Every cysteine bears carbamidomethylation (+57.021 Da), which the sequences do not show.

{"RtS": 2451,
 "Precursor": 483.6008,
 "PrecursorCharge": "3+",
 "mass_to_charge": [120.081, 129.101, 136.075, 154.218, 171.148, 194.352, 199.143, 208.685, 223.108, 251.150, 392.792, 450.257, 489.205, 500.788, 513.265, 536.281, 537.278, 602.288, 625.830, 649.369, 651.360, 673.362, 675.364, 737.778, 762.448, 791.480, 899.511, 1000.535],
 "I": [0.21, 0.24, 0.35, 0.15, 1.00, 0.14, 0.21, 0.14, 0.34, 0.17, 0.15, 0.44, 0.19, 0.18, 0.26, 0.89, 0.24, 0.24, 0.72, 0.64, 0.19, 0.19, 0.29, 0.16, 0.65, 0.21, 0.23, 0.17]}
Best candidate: VVSYTHLLPTRY (confident)
Calculated mass: 1447.7823 Da
Matched intensity: 66%
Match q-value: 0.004
Protein match: Large ribosomal subunit protein eL27 (rpl-27, P91914)
Position in protein: 74-85
Species: Caenorhabditis elegans
Measured neutral mass: 1447.781 Da
Residues the ladder does not order: S3-Y4, P9-Y12
Annotation: 136.075 [imm. Y] | 171.148 [a2] | 199.143 [b2] | 251.150 [int(HL)] | 450.257 [y7^2] | 489.205 [int(SYTH)] | 500.788 [y8^2] | 536.281 [y4] | 625.830 [y10^2] | 649.369 [y5] | 675.364 [y11^2] | 762.448 [y6] | 899.511 [y7]

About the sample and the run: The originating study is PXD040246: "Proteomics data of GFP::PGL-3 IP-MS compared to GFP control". Sampled organism(s): Caenorhabditis elegans. Embryo extracts incubated with GFP-Trap beads, washed, boiled in SDS buffer, SDS-PAGE and in-gel digestion; nanoLC (C18, 73-min gradient) on Orbitrap Exploris 480 with FAIMS Pro (CV -45/-65), DDA, label-free quantification. Conditions of this sample: material: embryos; treatment: heat stress (26 °C); extract: GFP-Trap immunoprecipitation. Peptides were produced with trypsin as the protease. Instrument: Orbitrap Exploris 480, HCD.